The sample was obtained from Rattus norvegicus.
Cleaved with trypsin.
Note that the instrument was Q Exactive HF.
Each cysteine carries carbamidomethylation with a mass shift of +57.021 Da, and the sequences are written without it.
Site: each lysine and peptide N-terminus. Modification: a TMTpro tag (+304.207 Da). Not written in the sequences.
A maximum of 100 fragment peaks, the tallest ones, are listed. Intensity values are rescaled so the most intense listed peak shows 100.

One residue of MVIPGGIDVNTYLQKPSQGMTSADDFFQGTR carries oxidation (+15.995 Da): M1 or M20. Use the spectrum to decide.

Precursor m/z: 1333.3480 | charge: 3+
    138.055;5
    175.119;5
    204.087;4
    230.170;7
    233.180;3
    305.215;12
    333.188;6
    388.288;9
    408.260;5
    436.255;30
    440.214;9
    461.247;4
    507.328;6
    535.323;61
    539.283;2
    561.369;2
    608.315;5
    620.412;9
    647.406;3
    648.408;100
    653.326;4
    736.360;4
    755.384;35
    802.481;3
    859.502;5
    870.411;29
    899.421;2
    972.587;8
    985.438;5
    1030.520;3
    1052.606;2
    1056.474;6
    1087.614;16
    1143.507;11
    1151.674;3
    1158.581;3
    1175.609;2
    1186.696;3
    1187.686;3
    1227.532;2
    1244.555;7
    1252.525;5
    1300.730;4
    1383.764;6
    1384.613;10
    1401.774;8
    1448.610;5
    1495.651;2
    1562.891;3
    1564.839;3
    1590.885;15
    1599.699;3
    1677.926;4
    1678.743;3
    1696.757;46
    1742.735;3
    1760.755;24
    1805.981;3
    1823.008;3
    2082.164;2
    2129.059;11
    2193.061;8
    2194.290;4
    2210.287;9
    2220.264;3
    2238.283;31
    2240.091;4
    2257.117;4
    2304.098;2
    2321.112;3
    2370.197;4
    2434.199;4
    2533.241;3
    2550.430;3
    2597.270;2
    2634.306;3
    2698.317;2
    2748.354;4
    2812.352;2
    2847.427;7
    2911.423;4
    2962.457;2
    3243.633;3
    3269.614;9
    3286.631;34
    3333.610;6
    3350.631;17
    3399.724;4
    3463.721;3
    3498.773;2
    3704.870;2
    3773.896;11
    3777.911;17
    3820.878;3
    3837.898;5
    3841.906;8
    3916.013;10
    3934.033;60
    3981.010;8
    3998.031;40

The assignment to M20 agrees with b2 at 535.323, b3 at 648.408 and b15 at 2238.283, while the assignment to M1 does not. The modification lies on M20, hence MVIPGGIDVNTYLQKPSQGM[Oxidation]TSADDFFQGTR.

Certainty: 0.99
Peak assignments: 175.119 is y1, 305.215 is cleaved tag, 333.188 is y3, 408.260 is a1, 436.255 is b1, 440.214 is int(PGGID), 461.247 is y4, 507.328 is a2, 535.323 is b2, 539.283 is int(PGGIDV), 561.369 is int(QK), 608.315 is y5, 620.412 is a3, 648.408 is b3, 755.384 is y6, 802.481 is b5, 859.502 is b6, 870.411 is y7, 972.587 is b7, 985.438 is y8, 1056.474 is y9, 1087.614 is b8, 1143.507 is y10, 1227.532 is y11-NH3, 1244.555 is y11, 1300.730 is b10, 1383.764 is b11-H2O, 1384.613 is y13-CH4SO, 1401.774 is b11, 1448.610 is y13, 1564.839 is b12, 1599.699 is y15-CH4SO, 1677.926 is b13, 1696.757 is y16-CH4SO, 1742.735 is y16-H2O, 1760.755 is y16, 1805.981 is b14, 2129.059 is y17-CH4SO, 2193.061 is y17, 2210.287 is a15, 2220.264 is b15-H2O, 2238.283 is b15, 2257.117 is y18-CH4SO, 2304.098 is y18-NH3, 2321.112 is y18, 2370.197 is y19-CH4SO, 2434.199 is y19, 2550.430 is b18, 2597.270 is y20, 2634.306 is y21-CH4SO, 2698.317 is y21, 2748.354 is y22-CH4SO, 2812.352 is y22, 2847.427 is y23-CH4SO, 2911.423 is y23, 2962.457 is y24-CH4SO, 3243.633 is b25, 3286.631 is y28-CH4SO, 3333.610 is y28-NH3, 3350.631 is y28, 3399.724 is y29-CH4SO, 3463.721 is y29, 3498.773 is y30-CH4SO, 3704.870 is b29-H2O, 3998.031 is precursor